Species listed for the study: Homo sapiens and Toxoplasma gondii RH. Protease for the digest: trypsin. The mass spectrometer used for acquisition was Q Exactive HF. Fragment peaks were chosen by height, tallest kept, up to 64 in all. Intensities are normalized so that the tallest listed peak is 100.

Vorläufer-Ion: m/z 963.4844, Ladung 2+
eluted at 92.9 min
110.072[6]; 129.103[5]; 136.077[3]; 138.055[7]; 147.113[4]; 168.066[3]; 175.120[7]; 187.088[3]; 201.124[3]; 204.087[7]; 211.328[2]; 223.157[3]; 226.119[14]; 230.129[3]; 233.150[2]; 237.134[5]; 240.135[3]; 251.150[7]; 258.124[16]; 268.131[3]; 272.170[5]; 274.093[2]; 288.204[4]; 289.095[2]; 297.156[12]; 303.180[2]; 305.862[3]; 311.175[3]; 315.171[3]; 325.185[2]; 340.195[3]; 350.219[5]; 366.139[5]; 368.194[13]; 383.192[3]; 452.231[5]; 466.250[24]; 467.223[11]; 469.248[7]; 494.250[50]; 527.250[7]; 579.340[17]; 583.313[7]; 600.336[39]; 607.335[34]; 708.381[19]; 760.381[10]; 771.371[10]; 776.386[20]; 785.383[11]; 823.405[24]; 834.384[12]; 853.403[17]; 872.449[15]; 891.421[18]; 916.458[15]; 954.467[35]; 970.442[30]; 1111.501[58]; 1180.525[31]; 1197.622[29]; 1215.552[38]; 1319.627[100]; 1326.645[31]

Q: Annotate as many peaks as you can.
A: y_2+ +TL = 233.15 | y_6+ = 600.34 | y_12+ = 1319.63 | y_14++ +HL = 785.38 | b_2+ +AW = 258.12 | b_4+ +VH = 494.25 | b_5+ +L = 607.34 | b_6+ +T = 708.38 | b_7+ +D = 823.41 | b_9+ +C[Carbamidomethyl]Q = 1111.50 | y_6-NH3+ = 583.31 | b_10-H2O+ = 1180.53 | a_2+ = 230.13 | a_5+ = 579.34 | parent-H2O++ = 954.47 | internal HL-CO = 223.16 | internal PQ = 226.12 | internal VH = 237.13 | internal HL = 251.15 | internal C[Carbamidomethyl]Q = 289.10 | internal PQA = 297.16 | internal VHL = 350.22 | internal PQAA = 368.19 | internal HLTD = 467.22 | H immonium = 110.07

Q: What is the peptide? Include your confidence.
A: AWVHLTDC[Carbamidomethyl]QSKPQAATL [near certain, 99%]